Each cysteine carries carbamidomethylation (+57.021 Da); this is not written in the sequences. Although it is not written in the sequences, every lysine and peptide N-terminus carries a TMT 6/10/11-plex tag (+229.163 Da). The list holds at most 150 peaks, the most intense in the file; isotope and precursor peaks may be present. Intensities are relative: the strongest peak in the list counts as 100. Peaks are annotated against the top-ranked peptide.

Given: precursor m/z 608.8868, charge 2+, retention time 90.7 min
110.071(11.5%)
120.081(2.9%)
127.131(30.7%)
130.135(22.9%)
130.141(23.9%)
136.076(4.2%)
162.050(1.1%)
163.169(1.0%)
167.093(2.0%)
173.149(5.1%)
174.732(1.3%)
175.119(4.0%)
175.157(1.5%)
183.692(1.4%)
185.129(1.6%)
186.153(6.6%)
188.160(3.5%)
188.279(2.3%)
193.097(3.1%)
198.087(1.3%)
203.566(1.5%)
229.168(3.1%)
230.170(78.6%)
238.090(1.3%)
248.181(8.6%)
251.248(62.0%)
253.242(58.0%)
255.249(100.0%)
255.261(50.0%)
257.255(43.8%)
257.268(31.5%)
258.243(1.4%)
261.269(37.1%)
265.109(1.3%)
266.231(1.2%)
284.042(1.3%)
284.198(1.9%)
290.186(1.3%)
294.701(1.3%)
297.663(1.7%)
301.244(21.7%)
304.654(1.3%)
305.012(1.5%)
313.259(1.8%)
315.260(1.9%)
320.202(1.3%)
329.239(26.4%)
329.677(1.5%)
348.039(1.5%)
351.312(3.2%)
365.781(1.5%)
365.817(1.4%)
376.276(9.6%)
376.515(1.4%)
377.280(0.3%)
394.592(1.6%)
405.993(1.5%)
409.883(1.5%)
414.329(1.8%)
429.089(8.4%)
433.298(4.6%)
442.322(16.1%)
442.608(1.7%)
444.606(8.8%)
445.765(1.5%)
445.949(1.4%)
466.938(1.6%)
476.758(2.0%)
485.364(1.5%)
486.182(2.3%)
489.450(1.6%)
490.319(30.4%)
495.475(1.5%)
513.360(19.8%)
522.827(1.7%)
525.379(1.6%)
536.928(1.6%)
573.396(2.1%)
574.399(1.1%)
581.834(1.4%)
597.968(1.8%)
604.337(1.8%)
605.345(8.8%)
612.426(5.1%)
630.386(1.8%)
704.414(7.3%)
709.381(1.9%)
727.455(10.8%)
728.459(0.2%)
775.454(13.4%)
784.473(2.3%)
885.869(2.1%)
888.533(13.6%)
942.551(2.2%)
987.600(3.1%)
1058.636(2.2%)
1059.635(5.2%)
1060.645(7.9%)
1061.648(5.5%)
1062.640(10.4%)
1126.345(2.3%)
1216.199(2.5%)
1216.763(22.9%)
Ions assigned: 376.276 -> y(1) +K | 433.298 -> y(2) +G | 490.319 -> y(3) +G | 605.345 -> y(4) +D | 704.414 -> y(5) +V | 775.454 -> y(6) +A | 888.533 -> y(7) +L | 329.239 -> b(1) +V | 442.322 -> b(2) +L | 513.360 -> b(3) +A | 612.426 -> b(4) +V | 727.455 -> b(5) +D | 784.473 -> b(6) +G | 301.244 -> a(1) | 414.329 -> a(2) | 485.364 -> a(3) | 1216.763 -> precursor | 284.198 -> internal LAV | 230.170 -> intact tag | 127.131 -> tag reporter | 130.135 -> tag reporter | 130.141 -> tag reporter | 377.280 -> y(1) M+1 | 728.459 -> b(5) M+1
Leading candidate: VLAVDGGK (confidence 0.99)
Modifications: only the fixed ones | Molecular formula: C49[13C]8H99N11[15N]2O15 | Theoretical neutral mass: 1215.7593 Da | Error: -0.2 ppm | Bonds covered: 7 of 7 | Organism: Cyprinodon variegatus

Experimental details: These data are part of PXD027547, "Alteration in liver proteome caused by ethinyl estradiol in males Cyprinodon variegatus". Sample organism: Cyprinodon variegatus. Experimental condition: run type: fraction series; material: liver; sex: male; TMT mix: 5 ethinyl estradiol 100 ng/L pools and 5 solvent control (DMSO) pools; time: 7 days exposure. The digest was prepared with trypsin. For these measurements the instrument was LTQ Orbitrap Elite.